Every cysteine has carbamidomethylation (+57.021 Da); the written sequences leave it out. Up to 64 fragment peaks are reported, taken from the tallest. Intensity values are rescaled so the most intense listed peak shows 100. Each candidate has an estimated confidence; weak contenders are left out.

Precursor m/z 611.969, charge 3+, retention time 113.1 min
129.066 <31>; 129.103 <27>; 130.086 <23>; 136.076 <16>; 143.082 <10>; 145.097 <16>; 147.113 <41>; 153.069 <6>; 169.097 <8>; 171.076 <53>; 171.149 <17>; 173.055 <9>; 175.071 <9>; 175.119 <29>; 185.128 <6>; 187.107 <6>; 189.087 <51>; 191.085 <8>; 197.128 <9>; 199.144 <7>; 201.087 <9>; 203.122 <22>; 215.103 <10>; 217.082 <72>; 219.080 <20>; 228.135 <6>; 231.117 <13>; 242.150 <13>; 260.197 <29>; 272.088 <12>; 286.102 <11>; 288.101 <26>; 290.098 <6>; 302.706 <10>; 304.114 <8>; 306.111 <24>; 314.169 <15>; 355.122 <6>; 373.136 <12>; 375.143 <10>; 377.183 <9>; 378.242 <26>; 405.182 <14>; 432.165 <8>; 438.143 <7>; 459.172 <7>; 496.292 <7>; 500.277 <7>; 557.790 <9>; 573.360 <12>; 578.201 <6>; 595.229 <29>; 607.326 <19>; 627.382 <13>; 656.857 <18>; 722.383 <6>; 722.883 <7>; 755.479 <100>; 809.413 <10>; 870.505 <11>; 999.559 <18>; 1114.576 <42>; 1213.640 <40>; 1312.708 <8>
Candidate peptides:
  TDSSMVVDEDPLRELK: 99%
Theoretical neutral mass: 1832.8826 Da
Matched intensity: 70%
Backbone bonds with an ion: 11 of 15
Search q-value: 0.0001
Source protein: Mitochondrial fission factor (mff-2, P91344)
Species: Caenorhabditis elegans
Order not fixed by the main ion series: T1-D2, P11-E14
Fragment matches:
129.066 <31> (?); 129.103 <27> (y1-H2O); 130.086 <23> (y1-NH3); 136.076 <16> (?); 143.082 <10> (?); 145.097 <16> (?); 147.113 <41> (y1); 153.069 <6> (?); 169.097 <8> (?); 171.076 <53> (?); 171.149 <17> (internal VV-CO); 173.055 <9> (?); 175.071 <9> (internal SS); 175.119 <29> (?); 185.128 <6> (?); 187.107 <6> (internal VD-CO); 189.087 <51> (a2); 191.085 <8> (internal SM-CO); 197.128 <9> (?); 199.144 <7> (internal VV); 201.087 <9> (?); 203.122 <22> (internal MV-CO); 215.103 <10> (internal VD); 217.082 <72> (b2); 219.080 <20> (internal SM); 228.135 <6> (?); 231.117 <13> (internal MV); 242.150 <13> (?); 260.197 <29> (y2); 272.088 <12> (internal DSS-H2O); 286.102 <11> (b3-H2O); 288.101 <26> (internal SSM-H2O); 290.098 <6> (internal DSS); 302.706 <10> (?); 304.114 <8> (b3); 306.111 <24> (internal SSM); 314.169 <15> (internal VVD); 355.122 <6> (?); 373.136 <12> (b4-H2O); 375.143 <10> (?); 377.183 <9> (?); 378.242 <26> (y6++); 405.182 <14> (internal SSMV); 432.165 <8> (?); 438.143 <7> (?); 459.172 <7> (internal VDED); 496.292 <7> (internal PLRE); 500.277 <7> (y8++); 557.790 <9> (y9++); 573.360 <12> (?); 578.201 <6> (?); 595.229 <29> (?); 607.326 <19> (y10++); 627.382 <13> (?); 656.857 <18> (y11++); 722.383 <6> (y12++); 722.883 <7> (y12++ isotope); 755.479 <100> (y6); 809.413 <10> (y14++); 870.505 <11> (y7); 999.559 <18> (?); 1114.576 <42> (y9); 1213.640 <40> (y10); 1312.708 <8> (y11)

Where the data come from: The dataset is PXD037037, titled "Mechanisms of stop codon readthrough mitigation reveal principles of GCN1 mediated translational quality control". The study's record names Caenorhabditis elegans and Homo sapiens. The enzyme used for digestion was trypsin. Measured on Q Exactive HF (HCD).